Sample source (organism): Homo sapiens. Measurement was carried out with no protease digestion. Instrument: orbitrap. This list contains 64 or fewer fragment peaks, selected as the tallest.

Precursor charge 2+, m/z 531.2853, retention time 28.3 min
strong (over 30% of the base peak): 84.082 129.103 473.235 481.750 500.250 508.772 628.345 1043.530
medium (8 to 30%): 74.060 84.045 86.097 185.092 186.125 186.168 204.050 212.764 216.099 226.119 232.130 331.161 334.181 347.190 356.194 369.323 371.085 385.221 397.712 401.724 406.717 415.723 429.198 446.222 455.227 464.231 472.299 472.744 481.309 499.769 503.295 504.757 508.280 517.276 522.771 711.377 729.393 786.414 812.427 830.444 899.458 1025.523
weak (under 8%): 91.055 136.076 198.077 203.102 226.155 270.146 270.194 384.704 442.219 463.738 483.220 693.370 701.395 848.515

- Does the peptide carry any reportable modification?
  No, none.

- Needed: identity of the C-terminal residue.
  It is valine (V).

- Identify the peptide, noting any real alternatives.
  {"RLDDKTTNV": 0.99}

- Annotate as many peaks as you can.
  imm T 74.060, imm K-NH3 84.082, imm L/I 86.097, y2 232.130, b2 270.194, b6-H2O^2+ 356.194, b3 385.221, b7-H2O^2+ 406.717, b7^2+ 415.723, b8-H2O^2+ 463.738, b8-NH3^2+ 464.231, b8^2+ 472.744, b4-NH3 483.220, b4 500.250, precursor-NH3^2+ 522.771, b5 628.345, a6 701.395, b6-H2O 711.377, b6 729.393, b7-H2O 812.427, b7 830.444

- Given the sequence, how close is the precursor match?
  A theoretical m/z of 531.2829 puts the error at +4.5 ppm.

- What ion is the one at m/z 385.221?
  The ion b3 gives the peak at m/z 385.221; it corresponds to the first 3 residues (RLD), charge 1+.